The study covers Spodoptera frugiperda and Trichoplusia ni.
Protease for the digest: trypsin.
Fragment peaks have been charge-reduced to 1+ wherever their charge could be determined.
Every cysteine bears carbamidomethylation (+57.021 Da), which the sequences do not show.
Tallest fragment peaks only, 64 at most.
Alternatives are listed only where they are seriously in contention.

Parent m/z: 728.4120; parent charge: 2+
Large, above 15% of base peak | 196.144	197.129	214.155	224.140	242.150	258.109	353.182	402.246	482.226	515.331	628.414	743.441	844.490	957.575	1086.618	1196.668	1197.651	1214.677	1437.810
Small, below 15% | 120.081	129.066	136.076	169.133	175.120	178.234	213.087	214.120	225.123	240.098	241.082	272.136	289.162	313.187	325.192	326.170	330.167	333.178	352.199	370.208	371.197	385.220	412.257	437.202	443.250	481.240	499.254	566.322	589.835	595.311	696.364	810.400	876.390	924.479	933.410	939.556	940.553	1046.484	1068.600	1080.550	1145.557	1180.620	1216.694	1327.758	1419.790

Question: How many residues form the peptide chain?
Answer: It has 12 residues.

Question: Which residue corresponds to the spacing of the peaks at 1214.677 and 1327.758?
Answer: Between the peaks lies a gap of 113.081, matching leucine or isoleucine (L/I), for which the residue mass is 113.084.

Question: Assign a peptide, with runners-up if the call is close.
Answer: QLQELTDLLLNR - 99%

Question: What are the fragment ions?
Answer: [(175.120, "y(1)+"), (214.155, "a(2)+"), (224.140, "b(2)-H2O+"), (225.123, "b(2)-NH3+"), (240.098, "int(QE-H2O)"), (242.150, "b(2)+"), (258.109, "int(QE)"), (272.136, "y(2)-NH3+"), (289.162, "y(2)+"), (330.167, "int(LTD)"), (352.199, "b(3)-H2O+"), (353.182, "b(3)-NH3+"), (370.208, "b(3)+"), (385.220, "y(3)-NH3+"), (402.246, "y(3)+"), (443.250, "int(LTDL)"), (481.240, "b(4)-H2O+"), (482.226, "b(4)-NH3+"), (499.254, "b(4)+"), (515.331, "y(4)+"), (595.311, "b(5)-NH3+"), (628.414, "y(5)+"), (696.364, "b(6)-NH3+"), (743.441, "y(6)+"), (810.400, "b(7)-H2O+"), (844.490, "y(7)+"), (939.556, "y(8)-H2O+"), (940.553, "y(8)-NH3+"), (957.575, "y(8)+"), (1068.600, "y(9)-H2O+"), (1086.618, "y(9)+"), (1196.668, "y(10)-H2O+"), (1197.651, "y(10)-NH3+"), (1214.677, "y(10)+"), (1327.758, "y(11)+")]